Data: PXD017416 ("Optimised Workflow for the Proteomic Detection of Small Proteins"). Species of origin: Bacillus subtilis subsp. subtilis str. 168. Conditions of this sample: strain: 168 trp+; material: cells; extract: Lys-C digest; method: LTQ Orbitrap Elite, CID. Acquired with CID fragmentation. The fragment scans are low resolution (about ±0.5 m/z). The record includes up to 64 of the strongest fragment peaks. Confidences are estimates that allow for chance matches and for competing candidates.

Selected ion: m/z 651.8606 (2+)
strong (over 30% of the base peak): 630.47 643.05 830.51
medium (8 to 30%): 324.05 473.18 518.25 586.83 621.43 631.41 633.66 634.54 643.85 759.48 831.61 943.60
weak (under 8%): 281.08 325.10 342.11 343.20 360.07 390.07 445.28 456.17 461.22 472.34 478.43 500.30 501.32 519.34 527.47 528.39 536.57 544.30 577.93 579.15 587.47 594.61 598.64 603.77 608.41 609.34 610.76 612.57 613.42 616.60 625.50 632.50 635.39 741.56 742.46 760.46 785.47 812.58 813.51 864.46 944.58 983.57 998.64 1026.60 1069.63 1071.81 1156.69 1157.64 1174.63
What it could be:
  [+43.0058]-STQIAQLGRASK (prob. 0.85)
PTMs: carbamylation on the N-terminus
Theoretical neutral mass: 1301.7052 Da
Cleavages seen: 10 of 11
Protein: Chaperonin GroEL (groEL, P28598)
Residues: 309-320
Taxon: Bacillus subtilis
Order taken from the database: T2-Q3
Peak assignments: 643.05 prec-H2O++ | 830.51 y8+ | 518.25 y5+ | 631.41 y6+ | 759.48 y7+ | 831.61 y8+ iso1 | 473.18 b4+ | 586.83 y11++ | 943.60 y9+ | 342.11 b3-H2O+ | 1156.69 b11+ | 944.58 y9+ iso1 | 785.47 b7+ | 1069.63 b10+ | 544.30 b5+ | 519.34 y5+ iso1 | 742.46 y7-NH3+ | 760.46 y7+ iso1 | 998.64 b9+ | 500.30 y5-H2O+ | 461.22 y4+ | 632.50 y6+ iso1 | 813.51 y8-NH3+ | 812.58 y8-H2O+ | 613.42 y6-H2O+ | 1157.64 b11+ iso1 | 472.34 y9++ | 445.28 a4+ | 456.17 b4-NH3+ | 741.56 y7-H2O+